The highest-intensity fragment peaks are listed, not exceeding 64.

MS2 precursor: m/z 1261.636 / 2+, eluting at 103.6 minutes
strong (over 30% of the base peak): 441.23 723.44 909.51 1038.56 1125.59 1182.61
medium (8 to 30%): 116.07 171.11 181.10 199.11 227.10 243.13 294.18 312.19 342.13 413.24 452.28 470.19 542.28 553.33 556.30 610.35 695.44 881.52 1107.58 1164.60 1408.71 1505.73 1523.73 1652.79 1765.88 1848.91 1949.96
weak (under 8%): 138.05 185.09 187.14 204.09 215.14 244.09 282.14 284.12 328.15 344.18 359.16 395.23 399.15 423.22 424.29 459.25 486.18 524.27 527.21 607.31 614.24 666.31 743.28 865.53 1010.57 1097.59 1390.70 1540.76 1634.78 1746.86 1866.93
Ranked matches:
  (tmtpro)-FTGLWESGPEDQLTTPTLEP, near certain, 99%
Modified residues: a TMTpro tag on the N-terminus; Calculated mass: 2521.2549 Da; Explained intensity: 83%; Bonds covered: 13 of 19; Protein: Apolipoprotein C-III (Apoc3, P06759); Order not fixed by the main ion series: P9-E10, Q12-T15, T17-E19
Fragment matches:
116.07,y1
171.11,int. GL
181.10,int. TP-H2O
187.14,int. LT-CO
199.11,int. TP
215.14,int. LT
227.10,y2-H2O
243.13,int. LE
244.09,int. DQ
284.12,int. GPE
294.18,int. PTL-H2O
312.19,int. PTL
342.13,int. PED
344.18,int. TLE
399.15,int. GPED
413.24,int. LTTP
424.29,a1
441.23,y4-H2O
452.28,b1
459.25,y4
470.19,int. PEDQ
553.33,b2
556.30,y5
610.35,b3
695.44,a4
723.44,b4
881.52,a5
909.51,b5
1010.57,a6
1038.56,b6
1097.59,a7
1107.58,b7-H2O
1125.59,b7
1164.60,b8-H2O
1182.61,b8
1390.70,b10-H2O
1408.71,b10
1505.73,b11-H2O
1523.73,b11
1746.86,b13-H2O
1949.96,b15-NH3

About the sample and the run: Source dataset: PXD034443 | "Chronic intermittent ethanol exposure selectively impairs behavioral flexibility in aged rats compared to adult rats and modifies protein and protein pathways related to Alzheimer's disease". Sample from Rattus norvegicus. The sample: material: hippocampus; time: aged (70 weeks old at start); tmt mix: ethanol gavage and water gavage rats; fraction: 23. Protein digestion was performed with trypsin. Spectra from Q Exactive HF.